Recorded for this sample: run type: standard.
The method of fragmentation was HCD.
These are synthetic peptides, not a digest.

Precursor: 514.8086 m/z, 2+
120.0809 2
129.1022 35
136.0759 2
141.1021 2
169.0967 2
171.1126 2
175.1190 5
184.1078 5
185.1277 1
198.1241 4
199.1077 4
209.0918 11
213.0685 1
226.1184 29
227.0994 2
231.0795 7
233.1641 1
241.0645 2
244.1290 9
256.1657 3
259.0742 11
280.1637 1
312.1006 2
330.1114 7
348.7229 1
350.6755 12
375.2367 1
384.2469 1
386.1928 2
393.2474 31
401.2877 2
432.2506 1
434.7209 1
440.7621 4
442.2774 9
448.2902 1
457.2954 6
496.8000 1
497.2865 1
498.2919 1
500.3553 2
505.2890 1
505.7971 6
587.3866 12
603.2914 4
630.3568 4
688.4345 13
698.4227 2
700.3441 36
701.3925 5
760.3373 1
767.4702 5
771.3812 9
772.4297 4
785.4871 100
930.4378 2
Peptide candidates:
* DKPTSVLLR, 99%
Elemental formula: C45H81N13O14 | Theoretical neutral mass: 1027.6026 Da | Precursor error: +0.1 ppm | Intensity explained: 52% | Backbone bonds with an ion: 7 of 8 | Precursor neutral mass: 1027.603 Da | Order not fixed by the main ion series: none
Peak assignments: y1 175.12 | y3 401.29 | y4 500.36 | y5 587.39 | y6 688.43 | y7 785.49 | y7++ 393.25 | y8++ 457.30 | b2 244.13 | y7-H2O 767.47 | y8-H2O++ 448.29 | b2-H2O 226.12 | b2-NH3 227.10 | PT-CO internal 171.11 | PT internal 199.11 | PTSVL internal 498.29